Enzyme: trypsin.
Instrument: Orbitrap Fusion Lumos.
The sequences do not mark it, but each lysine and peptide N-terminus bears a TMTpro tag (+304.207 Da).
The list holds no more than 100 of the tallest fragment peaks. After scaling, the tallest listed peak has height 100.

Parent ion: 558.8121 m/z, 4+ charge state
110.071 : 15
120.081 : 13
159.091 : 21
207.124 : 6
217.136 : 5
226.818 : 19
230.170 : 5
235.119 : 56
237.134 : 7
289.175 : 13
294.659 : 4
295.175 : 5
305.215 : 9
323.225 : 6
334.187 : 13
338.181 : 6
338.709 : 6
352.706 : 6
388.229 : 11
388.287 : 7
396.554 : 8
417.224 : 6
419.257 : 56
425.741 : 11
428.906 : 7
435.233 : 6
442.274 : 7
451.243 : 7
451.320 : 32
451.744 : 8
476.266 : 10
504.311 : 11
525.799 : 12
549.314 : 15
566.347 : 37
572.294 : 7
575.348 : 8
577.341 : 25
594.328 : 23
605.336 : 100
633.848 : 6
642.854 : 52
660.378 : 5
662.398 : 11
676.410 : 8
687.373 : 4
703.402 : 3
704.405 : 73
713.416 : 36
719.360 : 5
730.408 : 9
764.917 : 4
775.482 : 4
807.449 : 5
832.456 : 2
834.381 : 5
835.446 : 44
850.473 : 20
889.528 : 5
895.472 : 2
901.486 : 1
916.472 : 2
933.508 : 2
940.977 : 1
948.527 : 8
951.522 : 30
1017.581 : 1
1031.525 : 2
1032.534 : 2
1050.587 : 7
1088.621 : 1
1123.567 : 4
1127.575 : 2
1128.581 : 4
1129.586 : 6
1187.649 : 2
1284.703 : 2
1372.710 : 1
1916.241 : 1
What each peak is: y1 +K = 451.320, y2 +D = 566.347, y3 +F = 713.416, y4 +H = 850.473, y4++ = 425.741, y5 +T = 951.522, y5++ = 476.266, y6 +V = 1050.587, y6++ = 525.799, y7 +H = 1187.649, y7++ = 594.328, y7+++ = 396.554, y8 +P = 1284.703, y8++ = 642.854, y8+++ = 428.906, y10++ +MI = 764.917, b1 +N = 419.257, b2 +W = 605.336, b3 +V = 704.405, b4 +M = 835.446, b5 +I = 948.527, y4-H2O = 832.456, y4-NH3++ = 417.224, y5-H2O = 933.508, y8-H2O++ = 633.848, b3-NH3 = 687.373, a2 = 577.341, a3 = 676.410, a4 = 807.449, internal PH-CO = 207.124, internal PH = 235.119, internal HV = 237.134, internal PHV = 334.187, internal HVT = 338.181, internal PHVT = 435.233, internal PHVTH = 572.294, internal PHVTHF = 719.360, H immonium = 110.071, F immonium = 120.081, W immonium = 159.091, cleaved tag = 305.215
Matches:
1. NWVMIPHVTHFDK (0.99)
Calculated mass: 2231.2171 Da
Precursor error: +1.0 ppm
Share of listed intensity explained: 79%
Bond coverage: 12 of 12
Neutral mass: 2231.219 Da
Order not shown by the fragments: none
Likely also present: HFAQNLIVGFAR, charge 3, m/z 559.66; its peaks: y5 = 549.314, b3 = 660.378, y6 = 662.398, y7 = 775.482, y8 = 889.528, y9 = 1017.581, y10 = 1088.621